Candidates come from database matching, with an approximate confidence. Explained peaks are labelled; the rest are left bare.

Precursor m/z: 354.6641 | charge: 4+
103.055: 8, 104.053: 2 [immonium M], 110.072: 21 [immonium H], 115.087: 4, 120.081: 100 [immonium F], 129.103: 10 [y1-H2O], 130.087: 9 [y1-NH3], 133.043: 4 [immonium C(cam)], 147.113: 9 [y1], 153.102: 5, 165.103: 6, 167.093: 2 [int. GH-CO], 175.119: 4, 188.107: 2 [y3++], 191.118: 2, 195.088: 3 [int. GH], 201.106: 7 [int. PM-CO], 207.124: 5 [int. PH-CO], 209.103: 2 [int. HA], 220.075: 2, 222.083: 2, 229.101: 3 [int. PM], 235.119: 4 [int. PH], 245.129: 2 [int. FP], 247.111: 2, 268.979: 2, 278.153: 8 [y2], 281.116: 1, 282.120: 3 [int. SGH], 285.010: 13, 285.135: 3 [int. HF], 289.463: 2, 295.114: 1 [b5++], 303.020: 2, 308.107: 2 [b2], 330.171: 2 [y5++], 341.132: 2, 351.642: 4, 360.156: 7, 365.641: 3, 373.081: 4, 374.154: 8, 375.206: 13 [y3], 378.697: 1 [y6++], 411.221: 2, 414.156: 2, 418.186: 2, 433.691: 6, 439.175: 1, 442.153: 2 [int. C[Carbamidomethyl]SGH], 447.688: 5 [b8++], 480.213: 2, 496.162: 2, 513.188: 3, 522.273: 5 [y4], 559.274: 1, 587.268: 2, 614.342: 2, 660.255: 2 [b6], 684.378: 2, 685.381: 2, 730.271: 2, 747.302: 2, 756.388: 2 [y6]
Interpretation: FC[Carbamidomethyl]SGHAPHFPMK
Conf.: 99%
Chemical formula: C64H90N18O15S2; Calculated monoisotopic mass: 1414.6274 Da; Intensity explained: 67%; Bonds covered: 8 of 11; Protein match: Striatin-interacting protein 1 (STRIP1, Q5VSL9); Taxon: Homo sapiens; Neutral mass: 1414.627 Da; Order taken from the database: F1-C2, S3-H5

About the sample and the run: The sample material stems from Homo sapiens. Experimental condition: material: bladder tissue; method: LC-MS/MS, Q Exactive HF. Proteolytic enzyme: trypsin. Tandem mass spectra were obtained by HCD.